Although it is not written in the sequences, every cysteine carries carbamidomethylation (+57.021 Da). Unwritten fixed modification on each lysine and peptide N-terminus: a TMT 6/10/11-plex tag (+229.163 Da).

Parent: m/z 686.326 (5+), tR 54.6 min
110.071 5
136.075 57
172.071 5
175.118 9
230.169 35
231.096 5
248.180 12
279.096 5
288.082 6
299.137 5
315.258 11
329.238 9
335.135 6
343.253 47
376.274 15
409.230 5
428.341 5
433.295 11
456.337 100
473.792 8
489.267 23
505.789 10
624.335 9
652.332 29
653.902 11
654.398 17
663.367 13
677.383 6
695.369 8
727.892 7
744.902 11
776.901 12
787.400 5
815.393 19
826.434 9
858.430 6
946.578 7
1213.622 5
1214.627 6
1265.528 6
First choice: VCYYYDGDIGNYYYGQGHPM[Oxidation]KPHR
Confidence: very likely
Molecular formula: C150[13C]8H221N37[15N]2O43S2
Calculated monoisotopic mass: 3426.5956 Da
Backbone bonds with an ion: 11 of 23
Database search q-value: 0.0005
Precursor neutral mass: 3426.594 Da
Labelled peaks: 110.071 imm. H | 136.075 imm. Y | 175.118 y(1) | 230.169 intact tag | 288.082 DGD internal | 329.238 b(1) | 335.135 GNY internal | 409.230 y(3) | 473.792 y(6)-CH4SO++ | 489.267 b(2) | 505.789 y(6)++ | 624.335 a(3) | 652.332 b(3) | 663.367 y(10)-CH4SO++ | 695.369 y(10)++ | 744.902 y(11)-CH4SO++ | 776.901 y(11)++ | 787.400 a(4) | 815.393 b(4) | 826.434 y(12)-CH4SO++ | 858.430 y(12)++ | 946.578 y(6)-CH4SO | 1265.528 b(8)

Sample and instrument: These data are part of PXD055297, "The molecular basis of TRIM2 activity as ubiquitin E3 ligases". The study's record names Homo sapiens and Mus musculus. Lysis, reduction/alkylation, SP3 trypsin digestion, TMT isobaric labelling, pooling, offline high pH reversed-phase fractionation; nanoLC C18 with DDA on Orbitrap Fusion Lumos, positive mode. Recorded for this sample: method: TMT isobaric labelling, high pH reversed-phase fractionation, nanoLC-MS/MS DDA; fraction: fraction 3. The protease here was trypsin. Spectra were acquired by HCD fragmentation.